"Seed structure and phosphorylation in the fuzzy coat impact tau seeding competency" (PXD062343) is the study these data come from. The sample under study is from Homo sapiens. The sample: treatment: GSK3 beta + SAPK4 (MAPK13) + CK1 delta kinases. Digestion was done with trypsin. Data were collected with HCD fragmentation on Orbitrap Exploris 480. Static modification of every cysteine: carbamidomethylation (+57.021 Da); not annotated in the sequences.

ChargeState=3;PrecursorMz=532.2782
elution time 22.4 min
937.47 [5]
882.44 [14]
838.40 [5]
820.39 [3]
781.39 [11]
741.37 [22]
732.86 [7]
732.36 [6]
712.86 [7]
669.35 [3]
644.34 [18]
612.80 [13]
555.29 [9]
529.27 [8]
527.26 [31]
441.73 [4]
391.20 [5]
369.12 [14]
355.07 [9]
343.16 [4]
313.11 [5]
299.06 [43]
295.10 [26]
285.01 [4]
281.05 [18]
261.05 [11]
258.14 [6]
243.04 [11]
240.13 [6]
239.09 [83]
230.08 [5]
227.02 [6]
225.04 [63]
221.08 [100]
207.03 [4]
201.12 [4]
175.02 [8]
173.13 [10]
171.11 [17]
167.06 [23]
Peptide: IGSLDNITHVP(+15.99)GGGNK (favoured)
Precursor neutral mass: 1593.813 Da
Ion assignments: 171.11 b2; 240.13 b3-H2O; 258.14 b3; 343.16 int. LDN; 391.20 y8^2+; 441.73 y9^2+; 555.29 y11^2+; 612.80 y12^2+; 644.34 y7; 669.35 y13^2+; 712.86 y14^2+; 732.36 y15-H2O^2+; 732.86 y15-NH3^2+; 741.37 y15^2+; 781.39 y8; 882.44 y9